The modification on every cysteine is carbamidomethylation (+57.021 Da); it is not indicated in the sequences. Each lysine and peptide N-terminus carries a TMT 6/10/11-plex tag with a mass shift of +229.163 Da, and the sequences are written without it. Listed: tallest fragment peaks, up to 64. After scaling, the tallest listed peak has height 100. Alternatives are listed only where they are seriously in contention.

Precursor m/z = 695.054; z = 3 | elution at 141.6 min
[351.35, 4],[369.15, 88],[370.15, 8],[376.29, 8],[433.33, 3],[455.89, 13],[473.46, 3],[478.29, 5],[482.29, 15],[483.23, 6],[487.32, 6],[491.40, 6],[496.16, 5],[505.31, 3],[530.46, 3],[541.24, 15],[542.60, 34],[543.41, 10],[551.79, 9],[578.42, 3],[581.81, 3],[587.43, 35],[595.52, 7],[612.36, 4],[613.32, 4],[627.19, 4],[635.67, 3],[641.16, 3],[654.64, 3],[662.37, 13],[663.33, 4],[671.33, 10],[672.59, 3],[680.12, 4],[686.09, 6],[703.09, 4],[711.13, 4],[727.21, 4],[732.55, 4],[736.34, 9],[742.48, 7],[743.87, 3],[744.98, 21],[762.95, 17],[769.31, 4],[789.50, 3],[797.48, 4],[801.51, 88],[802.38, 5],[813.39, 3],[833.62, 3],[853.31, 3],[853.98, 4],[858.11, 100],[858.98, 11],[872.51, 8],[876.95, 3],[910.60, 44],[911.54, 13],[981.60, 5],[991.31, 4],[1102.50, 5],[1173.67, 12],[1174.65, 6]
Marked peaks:
y3 +PPR 369.15
y4 +L 482.29
y5 +I 595.52
y6 +F 742.48
y8 +PA 910.60
y8^2+ 455.89
y9 +A 981.60
y9^2+ 491.40
b4 662.37
b6 +PL 872.51
b8 +TE 1102.50
b8^2+ 551.79
b9 +A 1173.67
b9^2+ 587.43
b11^2+ +PA 671.33
b12^2+ +F 744.98
b13^2+ +I 801.51
b14^2+ +L 858.11
y3 13C 370.15
y4 13C 483.23
b4 13C 663.33
y8 13C 911.54
b9 13C 1174.65
ID: VDSMPLTEAPAFILPPR [99%]
PTMs: only the fixed ones
Cleavages seen: 8 of 16
Protein match: Myosin light chain kinase, smooth muscle (MYLK, Q15746)
Location: 24-40
Neutral mass: 2082.140 Da

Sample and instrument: The sample analysed here came from Homo sapiens. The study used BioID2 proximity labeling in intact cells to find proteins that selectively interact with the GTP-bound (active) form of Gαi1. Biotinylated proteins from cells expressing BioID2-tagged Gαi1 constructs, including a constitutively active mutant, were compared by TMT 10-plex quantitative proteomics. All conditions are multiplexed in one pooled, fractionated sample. Protease used: trypsin. Which instrument and fragmentation? Orbitrap Fusion and CID. Fragment tolerance: 0.5 m/z.